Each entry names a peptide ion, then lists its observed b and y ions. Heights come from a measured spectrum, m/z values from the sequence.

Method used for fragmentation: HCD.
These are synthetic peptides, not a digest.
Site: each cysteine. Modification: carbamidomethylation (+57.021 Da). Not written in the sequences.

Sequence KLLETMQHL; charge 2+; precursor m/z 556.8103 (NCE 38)
-----
132.102 <3> (y1);
242.186 <10> (b2);
269.161 <100> (y2);
355.270 <6> (b3);
397.219 <9> (y3);
484.313 <3> (b4);
528.260 <10> (y4);
585.361 <4> (b5);
629.308 <18> (y5);
716.401 <8> (b6);
758.350 <19> (y6);
844.460 <9> (b7);
871.434 <26> (y7);
984.518 <11> (y8)
-----

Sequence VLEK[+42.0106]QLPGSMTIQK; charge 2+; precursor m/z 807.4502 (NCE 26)
-----
147.113 <7> (y1);
213.160 <6> (b2);
275.171 <2> (y2);
342.202 <3> (b3);
388.255 <2> (y3);
489.303 <3> (y4);
512.308 <8> (b4);
620.344 <2> (y5);
636.853 <6> (y11(2+));
640.366 <12> (b5);
701.374 <3> (y12(2+));
753.451 <17> (b6);
861.450 <100> (y8);
974.534 <25> (y9);
1102.593 <15> (y10);
1272.698 <3> (y11);
1401.741 <3> (y12)
-----

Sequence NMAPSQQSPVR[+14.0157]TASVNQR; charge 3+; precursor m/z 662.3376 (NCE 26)
-----
246.091 <19> (b2);
317.128 <16> (b3);
571.325 <2> (y10(2+));
614.841 <3> (y11(2+));
678.871 <4> (y12(2+));
742.900 <2> (y13(2+));
786.416 <4> (y14(2+));
834.942 <100> (y15(2+));
870.461 <27> (y16(2+))
-----

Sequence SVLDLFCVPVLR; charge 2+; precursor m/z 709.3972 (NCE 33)
-----
175.119 <23> (y1);
187.108 <81> (b2);
288.203 <7> (y2);
300.192 <12> (b3);
387.271 <3> (y3);
415.219 <32> (b4);
445.749 <3> (y7(2+));
484.324 <77> (y4);
528.303 <5> (b5);
583.393 <31> (y5);
675.371 <2> (b6);
743.423 <83> (y6);
890.492 <100> (y7);
1003.576 <36> (y8);
1118.603 <54> (y9);
1231.687 <25> (y10)
-----